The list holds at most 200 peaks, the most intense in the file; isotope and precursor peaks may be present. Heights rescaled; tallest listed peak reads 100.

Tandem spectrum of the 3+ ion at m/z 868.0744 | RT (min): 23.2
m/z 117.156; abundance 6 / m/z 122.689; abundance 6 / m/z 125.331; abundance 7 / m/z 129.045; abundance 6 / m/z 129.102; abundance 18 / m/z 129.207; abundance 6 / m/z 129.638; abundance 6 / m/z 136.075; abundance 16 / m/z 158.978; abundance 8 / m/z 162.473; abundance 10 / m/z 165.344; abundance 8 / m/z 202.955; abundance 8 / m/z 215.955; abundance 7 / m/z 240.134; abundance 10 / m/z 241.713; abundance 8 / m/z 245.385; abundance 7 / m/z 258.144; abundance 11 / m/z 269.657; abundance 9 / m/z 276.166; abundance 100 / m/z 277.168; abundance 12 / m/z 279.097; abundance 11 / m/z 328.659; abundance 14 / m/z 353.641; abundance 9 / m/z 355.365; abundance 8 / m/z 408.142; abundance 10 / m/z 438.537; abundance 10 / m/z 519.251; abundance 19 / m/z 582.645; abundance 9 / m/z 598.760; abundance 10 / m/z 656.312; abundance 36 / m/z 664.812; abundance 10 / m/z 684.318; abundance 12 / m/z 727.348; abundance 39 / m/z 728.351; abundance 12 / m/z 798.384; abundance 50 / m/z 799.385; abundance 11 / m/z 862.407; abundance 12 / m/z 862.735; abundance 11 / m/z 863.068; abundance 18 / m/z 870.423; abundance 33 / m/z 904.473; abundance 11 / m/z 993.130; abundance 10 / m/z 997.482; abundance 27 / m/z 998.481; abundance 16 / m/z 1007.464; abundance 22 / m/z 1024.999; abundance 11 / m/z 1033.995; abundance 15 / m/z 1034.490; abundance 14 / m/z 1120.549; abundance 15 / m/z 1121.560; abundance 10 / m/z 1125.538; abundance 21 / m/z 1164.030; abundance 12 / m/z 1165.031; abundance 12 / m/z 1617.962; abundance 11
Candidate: YDEKKDDLIDQNQQAAAHQDTR [0.99]
Theoretical neutral mass: 2601.2055 Da; Error: -1.6 ppm; Share of listed intensity explained: 69%; Cleavages seen: 13 of 21; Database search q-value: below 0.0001; Protein: Protein translocase subunit SecA (secA, A0A0T7APW0); Residues: 1057-1078; Taxon: Prevotella intermedia; Neutral mass: 2601.201 Da; Residues whose order the peaks leave open: Y1-D2, K5-L8, Q11-N12, Q14-A15, Q19-D20, T21-R22
Fragment matches: 136.075 is Y immonium; 240.134 is internal-EK-H2O; 258.144 is internal-EK; 276.166 is y2; 277.168 is y2 M+1; 279.097 is b2; 328.659 is y5^2; 408.142 is b3; 519.251 is y4; 656.312 is y5; 684.318 is y12^2; 727.348 is y6; 728.351 is y6 M+1; 798.384 is y7; 799.385 is y7 M+1; 862.407 is p-NH3^3; 862.735 is p-NH3^3 M+1; 863.068 is p-NH3^3 M+2; 997.482 is y9; 998.481 is y9 M+1; 1007.464 is b8; 1024.999 is y18-H2O^2; 1033.995 is y18^2; 1034.490 is y18^2 M+1; 1120.549 is b9; 1121.560 is b9 M+1; 1125.538 is y10; 1164.030 is b20^2

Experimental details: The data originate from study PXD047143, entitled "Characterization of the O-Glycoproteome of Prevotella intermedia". Sampled organism(s): Prevotella intermedia ATCC 25611 = DSM 20706. The sample: strain: ATCC 25611. The peptides result from digestion with trypsin. MS/MS acquired on Orbitrap Fusion Lumos.